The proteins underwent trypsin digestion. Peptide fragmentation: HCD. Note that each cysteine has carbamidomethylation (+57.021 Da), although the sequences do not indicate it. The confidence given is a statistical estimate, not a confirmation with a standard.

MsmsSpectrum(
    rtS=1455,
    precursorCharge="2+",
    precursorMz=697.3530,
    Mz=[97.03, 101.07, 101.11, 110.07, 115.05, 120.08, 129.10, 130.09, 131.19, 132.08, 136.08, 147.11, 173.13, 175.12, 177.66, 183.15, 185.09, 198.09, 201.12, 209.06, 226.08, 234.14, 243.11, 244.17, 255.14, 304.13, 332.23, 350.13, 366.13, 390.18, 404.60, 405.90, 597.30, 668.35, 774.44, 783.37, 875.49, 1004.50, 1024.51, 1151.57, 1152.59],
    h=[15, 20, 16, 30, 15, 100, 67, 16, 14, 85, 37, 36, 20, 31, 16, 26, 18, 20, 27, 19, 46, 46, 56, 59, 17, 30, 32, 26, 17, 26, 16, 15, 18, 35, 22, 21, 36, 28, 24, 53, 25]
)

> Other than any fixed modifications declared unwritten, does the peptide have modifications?
Negative.

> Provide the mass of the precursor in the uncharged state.
(m/z − 1.00728) × 2 = 1392.691 Da.

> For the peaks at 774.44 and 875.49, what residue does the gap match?
Observed 101.05, residue mass 101.05, matched to threonine (T).

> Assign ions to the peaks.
{"147.11": "y1", "332.23": "y3", "774.44": "y7", "875.49": "y8", "243.11": "b2", "390.18": "b3", "129.10": "y1-18", "130.09": "y1-17", "226.08": "b2-17", "101.07": "Q immonium", "101.11": "K immonium", "120.08": "F immonium"}

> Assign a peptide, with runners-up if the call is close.
NQFETVEVDGKK
Certainty: confident, 99%

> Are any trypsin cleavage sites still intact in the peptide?
The enzyme failed to cut after K11, giving a count of 1.

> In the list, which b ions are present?
b2 and b3.

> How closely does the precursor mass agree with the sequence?
We calculate m/z 697.3515, so the error is +2.1 ppm.

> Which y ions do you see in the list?
y1, y3, y7 and y8.